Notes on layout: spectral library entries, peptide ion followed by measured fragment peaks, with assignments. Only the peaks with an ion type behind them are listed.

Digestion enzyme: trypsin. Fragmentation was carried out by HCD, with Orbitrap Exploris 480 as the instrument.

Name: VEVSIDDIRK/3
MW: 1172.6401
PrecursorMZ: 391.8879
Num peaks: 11
129.102 49 y1-H2O
130.086 18 y1-NH3
147.113 29 y1
201.123 100 a2
229.118 31 b2
416.298 55 y3
423.737 18 y7²⁺
531.326 19 y4
646.351 53 y5
759.435 21 y6
846.467 56 y7
Confidence in the match: 99%

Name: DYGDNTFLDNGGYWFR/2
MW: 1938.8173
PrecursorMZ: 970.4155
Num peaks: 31
120.081 22 Imm-F
136.076 27 Imm-Y
159.091 6 Imm-W
175.119 28 y1
216.098 12 int. NT
251.103 71 a2
279.098 22 b2
287.099 6 int. GDN
322.187 21 y2
336.119 13 b3
388.146 8 int. GDNT
451.145 7 b4
508.266 26 y3
648.225 11 b6-H2O
649.212 8 b6-NH3
666.235 10 b6
671.330 10 y4
728.352 13 y5
785.372 36 y6
882.388 7 y7-NH3
899.415 69 y7
997.415 10 y8-NH3
1014.442 100 y8
1110.502 9 y9-NH3
1127.526 96 y9
1257.571 6 y10-NH3
1274.595 72 y10
1375.643 26 y11
1472.666 6 y12-NH3
1489.683 12 y12
1661.736 7 y14
Confidence in the match: 99%